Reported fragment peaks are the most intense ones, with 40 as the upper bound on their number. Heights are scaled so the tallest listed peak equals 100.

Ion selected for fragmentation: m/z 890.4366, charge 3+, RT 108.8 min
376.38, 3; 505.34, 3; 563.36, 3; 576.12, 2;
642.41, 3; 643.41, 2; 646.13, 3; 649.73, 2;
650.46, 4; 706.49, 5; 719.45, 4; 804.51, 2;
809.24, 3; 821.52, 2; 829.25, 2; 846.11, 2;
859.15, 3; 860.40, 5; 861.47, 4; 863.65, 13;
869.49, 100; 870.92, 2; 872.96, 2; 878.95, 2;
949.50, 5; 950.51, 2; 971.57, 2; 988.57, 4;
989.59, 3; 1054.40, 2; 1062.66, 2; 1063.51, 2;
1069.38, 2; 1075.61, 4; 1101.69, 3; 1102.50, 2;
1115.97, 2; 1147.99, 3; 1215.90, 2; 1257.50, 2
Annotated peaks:
y1	376.38
y2	505.34
y3	642.41
y5	988.57
y6	1101.69
b3	563.36
b4	650.46
b7	949.50
y3 isotope	643.41
b7 isotope	950.51
y5 isotope	989.59
Peptide call: (tmt)-GFESPSDNSSAM(ox)LLQW(diox)HEK(tmt) [0.40] / something else [0.60]
Neutral mass: 2668.288 Da

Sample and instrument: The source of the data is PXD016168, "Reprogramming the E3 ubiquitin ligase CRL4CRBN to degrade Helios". Origin (species): Homo sapiens. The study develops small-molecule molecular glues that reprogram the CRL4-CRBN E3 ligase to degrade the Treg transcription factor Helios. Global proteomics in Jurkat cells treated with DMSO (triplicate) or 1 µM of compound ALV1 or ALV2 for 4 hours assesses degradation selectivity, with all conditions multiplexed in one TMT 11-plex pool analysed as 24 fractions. Sample details: run type: fraction series; strain: Jurkat; material: cells; health: T-cell acute lymphoblastic leukemia cell line; time: 4 hours; tmt channels: vehicle (DMSO) x3, ALV1 1 µM, ALV2 1 µM; fraction: 24. Enzymatic digestion was performed using trypsin. These are CID spectra acquired on Orbitrap Fusion Lumos. Fragment tolerance: 0.5 m/z.